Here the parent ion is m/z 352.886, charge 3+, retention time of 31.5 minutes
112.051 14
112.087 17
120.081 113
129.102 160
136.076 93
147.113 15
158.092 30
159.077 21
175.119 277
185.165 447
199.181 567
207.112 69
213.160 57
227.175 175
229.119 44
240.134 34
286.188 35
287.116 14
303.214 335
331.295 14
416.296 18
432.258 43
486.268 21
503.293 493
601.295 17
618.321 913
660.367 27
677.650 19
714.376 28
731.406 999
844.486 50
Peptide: VIILDAEKR (99%)
Chemical formula: C47H85N13O14
Calculated mass: 1055.6339 Da
Share of listed intensity explained: 88%
Bond coverage: 7 of 8
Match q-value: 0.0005
Measured neutral mass: 1055.636 Da
Stretches of unproven order: V1-I2
Assigned peaks:
112.051 14 ?
112.087 17 immonium R-17
120.081 113 ?
129.102 160 ?
136.076 93 ?
147.113 15 ?
158.092 30 y1-17
159.077 21 ?
175.119 277 y1
185.165 447 a2
199.181 567 internal II-28
207.112 69 ?
213.160 57 b2
227.175 175 internal II
229.119 44 internal LD
240.134 34 ?
286.188 35 y2-17
287.116 14 ?
303.214 335 y2
331.295 14 ?
416.296 18 ?
432.258 43 y3
486.268 21 y4-17
503.293 493 y4
601.295 17 y5-17
618.321 913 y5
660.367 27 ?
677.650 19 ?
714.376 28 y6-17
731.406 999 y6
844.486 50 y7

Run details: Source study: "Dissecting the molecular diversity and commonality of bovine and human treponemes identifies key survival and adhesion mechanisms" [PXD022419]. Sample conditions: organism: Treponema pedis; material: cell pellet. The digesting enzyme was trypsin. For these measurements the instrument was Q Exactive.